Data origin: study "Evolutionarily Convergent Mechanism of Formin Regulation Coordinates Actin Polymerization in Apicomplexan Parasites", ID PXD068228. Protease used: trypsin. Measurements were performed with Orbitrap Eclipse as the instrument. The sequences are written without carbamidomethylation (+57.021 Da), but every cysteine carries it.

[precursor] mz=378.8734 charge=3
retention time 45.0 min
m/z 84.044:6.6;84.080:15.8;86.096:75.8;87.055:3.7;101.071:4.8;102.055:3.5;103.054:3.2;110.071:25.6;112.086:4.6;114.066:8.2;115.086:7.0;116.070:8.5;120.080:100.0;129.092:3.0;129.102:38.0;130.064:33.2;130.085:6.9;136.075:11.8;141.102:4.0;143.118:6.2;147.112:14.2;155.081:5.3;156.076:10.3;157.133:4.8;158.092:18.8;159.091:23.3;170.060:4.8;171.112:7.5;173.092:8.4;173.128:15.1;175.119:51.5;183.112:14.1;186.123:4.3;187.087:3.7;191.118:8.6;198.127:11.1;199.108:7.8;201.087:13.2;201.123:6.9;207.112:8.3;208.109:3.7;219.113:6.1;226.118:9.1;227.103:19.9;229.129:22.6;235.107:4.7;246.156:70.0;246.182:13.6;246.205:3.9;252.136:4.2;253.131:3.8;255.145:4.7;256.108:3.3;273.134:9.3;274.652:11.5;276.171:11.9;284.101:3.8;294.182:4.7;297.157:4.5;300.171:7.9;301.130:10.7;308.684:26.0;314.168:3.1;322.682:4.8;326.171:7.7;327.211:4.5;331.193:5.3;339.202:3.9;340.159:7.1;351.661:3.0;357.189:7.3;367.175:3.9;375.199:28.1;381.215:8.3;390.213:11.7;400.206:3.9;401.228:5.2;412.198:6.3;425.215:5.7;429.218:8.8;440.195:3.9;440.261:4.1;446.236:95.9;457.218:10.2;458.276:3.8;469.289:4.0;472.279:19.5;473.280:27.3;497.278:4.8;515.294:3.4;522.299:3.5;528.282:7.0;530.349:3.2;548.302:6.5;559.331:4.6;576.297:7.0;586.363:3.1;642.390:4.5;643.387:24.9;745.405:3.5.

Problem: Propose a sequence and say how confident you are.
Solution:
1. FKNWLAEAR (99%)

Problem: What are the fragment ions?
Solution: 175.119 y1 +R; 246.156 y2 +A; 375.199 y3 +E; 446.236 y4 +A; 745.405 y6 +WL; 276.171 b2 +FK; 390.213 b3 +N; 576.297 b4 +W; 158.092 y1-NH3; 229.129 y2-NH3; 357.189 y3-H2O; 548.302 a4; 173.092 int AE-CO; 201.087 int AE; 273.134 int NW-CO; 300.171 int WL; 301.130 int NW; 84.044 imm. E-H2O; 84.080 imm. K-NH3; 86.096 imm. L/I; 87.055 imm. N; 102.055 imm. E; 112.086 imm. R-NH3; 120.080 imm. F; 159.091 imm. W

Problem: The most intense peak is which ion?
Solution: m/z 120.080, ion imm. F, the immonium ion of phenylalanine.

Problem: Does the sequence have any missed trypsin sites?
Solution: Cleavage did not occur after K2; the total is 1.

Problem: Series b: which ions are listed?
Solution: b2, b3 and b4.